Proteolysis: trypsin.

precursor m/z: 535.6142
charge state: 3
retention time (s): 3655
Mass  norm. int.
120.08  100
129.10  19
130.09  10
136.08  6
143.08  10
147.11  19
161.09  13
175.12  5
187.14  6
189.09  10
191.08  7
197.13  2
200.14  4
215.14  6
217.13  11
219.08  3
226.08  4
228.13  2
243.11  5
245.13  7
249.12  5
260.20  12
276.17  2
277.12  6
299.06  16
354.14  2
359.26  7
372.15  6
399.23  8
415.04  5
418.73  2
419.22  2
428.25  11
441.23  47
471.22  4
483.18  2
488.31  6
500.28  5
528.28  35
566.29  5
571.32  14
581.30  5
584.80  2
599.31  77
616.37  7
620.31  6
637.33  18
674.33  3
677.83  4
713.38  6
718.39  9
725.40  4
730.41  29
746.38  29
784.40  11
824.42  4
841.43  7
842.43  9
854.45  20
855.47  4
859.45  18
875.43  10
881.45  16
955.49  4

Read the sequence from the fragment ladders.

The 3+ precursor ion, m/z 535.6142, has neutral mass 1603.821 Da.

y series (read from the C-terminus; start 19.018, water plus a proton):
y1 147.11: +128.09 = K
y2 260.20: +113.09 = L/I
y3 359.26: +99.06 = V
y4 488.31: +129.05 = E
y5 616.37: +128.06 = Q
y6 730.41: +114.04 = N
y7 859.45: +129.04 = E
Delta (MH+ - last y): 745.38 = a gap, not read here

b ions in order from the N-terminus, measured from a proton (1.007):
b 399.23: +398.22 = a gap, not read here
b 528.28: +129.05 = E
b 599.31: +71.03 = A
b 746.38: +147.07 = F
b 875.43: +129.05 = E

Putting the steps together: [gap 398.22]EAFENQEVLK. This is not a full sequence. Read L as L or I.

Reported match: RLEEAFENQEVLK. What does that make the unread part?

398.22 Da is RLE, whose residues add up to 398.228.
The whole peptide comes to 1603.821 Da, against 1603.821 measured.

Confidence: 99%
What each peak is:
  120.08 imm. F
  129.10 y1-H2O
  130.09 y1-NH3
  147.11 y1
  243.11 internal NQ
  249.12 internal FE-CO
  260.20 y2
  277.12 internal FE
  354.14 internal ENQ-H2O
  359.26 y3
  372.15 internal ENQ
  399.23 b3
  471.22 internal NQEV
  488.31 y4
  500.28 a4
  528.28 b4
  571.32 a5
  581.30 b5-H2O
  599.31 b5
  616.37 y5
  713.38 y6-NH3
  718.39 a6
  730.41 y6
  746.38 b6
  841.43 y7-H2O
  842.43 y7-NH3
  859.45 y7
  875.43 b7